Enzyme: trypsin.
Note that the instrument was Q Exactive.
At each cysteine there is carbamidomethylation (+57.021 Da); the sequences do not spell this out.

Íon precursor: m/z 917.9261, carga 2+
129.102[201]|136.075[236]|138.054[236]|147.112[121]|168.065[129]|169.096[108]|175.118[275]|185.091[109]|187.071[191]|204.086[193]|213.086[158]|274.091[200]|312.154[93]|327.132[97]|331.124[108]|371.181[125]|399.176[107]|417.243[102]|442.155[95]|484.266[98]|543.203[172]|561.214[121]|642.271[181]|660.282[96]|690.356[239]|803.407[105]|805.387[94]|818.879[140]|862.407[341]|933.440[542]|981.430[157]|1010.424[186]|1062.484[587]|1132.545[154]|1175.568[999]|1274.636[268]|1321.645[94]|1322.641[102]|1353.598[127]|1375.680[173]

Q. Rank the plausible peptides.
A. SGGEETVLEAGDCILER
Estimated confidence: 0.99
Alternatives: nothing close

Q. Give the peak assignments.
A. 175.118 -> y1+, 187.071 -> internal GE, 331.124 -> b4+, 417.243 -> y3+, 442.155 -> b5-H2O+, 543.203 -> b6-H2O+, 561.214 -> b6+, 642.271 -> b7-H2O+, 660.282 -> b7+, 690.356 -> y5+, 805.387 -> y6+, 862.407 -> y7+, 933.440 -> y8+, 1062.484 -> y9+, 1175.568 -> y10+, 1274.636 -> y11+, 1375.680 -> y12+

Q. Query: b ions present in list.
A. b4, b6 and b7.

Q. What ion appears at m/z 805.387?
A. The m/z 805.387 peak is y6+, meaning the last 6 residues (DCILER), charge 1+.

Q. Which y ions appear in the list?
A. y1, y3, y5, y6, y7, y8, y9, y10, y11 and y12.